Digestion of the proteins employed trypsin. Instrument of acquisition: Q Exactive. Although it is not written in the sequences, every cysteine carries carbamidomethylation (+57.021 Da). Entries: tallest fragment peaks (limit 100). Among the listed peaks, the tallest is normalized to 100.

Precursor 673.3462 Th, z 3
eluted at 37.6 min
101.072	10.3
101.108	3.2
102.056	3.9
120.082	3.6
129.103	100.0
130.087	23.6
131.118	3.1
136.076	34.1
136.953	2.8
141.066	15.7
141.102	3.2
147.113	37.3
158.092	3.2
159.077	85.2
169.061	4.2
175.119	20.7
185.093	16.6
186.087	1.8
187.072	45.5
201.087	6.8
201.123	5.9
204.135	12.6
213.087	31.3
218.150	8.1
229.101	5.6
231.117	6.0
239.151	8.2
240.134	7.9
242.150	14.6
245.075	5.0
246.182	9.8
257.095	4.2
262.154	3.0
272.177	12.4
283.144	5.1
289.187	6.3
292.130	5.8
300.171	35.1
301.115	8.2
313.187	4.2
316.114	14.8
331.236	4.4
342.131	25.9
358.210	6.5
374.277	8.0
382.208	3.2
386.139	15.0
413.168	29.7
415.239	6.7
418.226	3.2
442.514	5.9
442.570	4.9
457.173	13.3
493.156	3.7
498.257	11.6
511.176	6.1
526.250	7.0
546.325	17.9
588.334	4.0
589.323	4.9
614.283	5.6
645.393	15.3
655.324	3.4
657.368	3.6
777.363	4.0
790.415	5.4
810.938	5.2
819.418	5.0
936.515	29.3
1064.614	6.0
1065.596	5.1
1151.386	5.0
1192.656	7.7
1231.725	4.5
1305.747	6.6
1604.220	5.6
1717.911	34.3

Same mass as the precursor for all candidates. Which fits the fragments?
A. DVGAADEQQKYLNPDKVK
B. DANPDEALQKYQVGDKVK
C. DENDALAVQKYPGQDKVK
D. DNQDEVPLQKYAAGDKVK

Answer: B
Per candidate, the matched b and y ions number 3 for A, 13 for B, 4 for C and 4 for D.

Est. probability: 0.99
Fragment assignments:
ion	m/z
y1	147.113
y2	246.182
y3	374.277
y5	546.325
y6	645.393
y8	936.515
y9	1064.614
y10	1192.656
y11	1305.747
y14++	810.938
y15	1717.911
b2	187.072
b3	301.115
y1-H2O	129.103
y1-NH3	130.087
y10-NH3++	588.334
b2-H2O	169.061
b11-H2O++	614.283
a2	159.077
internal ALQ	313.187
internal DEA	316.114
internal PDE	342.131
internal PDEA	413.168
internal PDEAL	526.250
Imm-Q	101.072
Imm-K	101.108
Imm-E	102.056
Imm-Y	136.076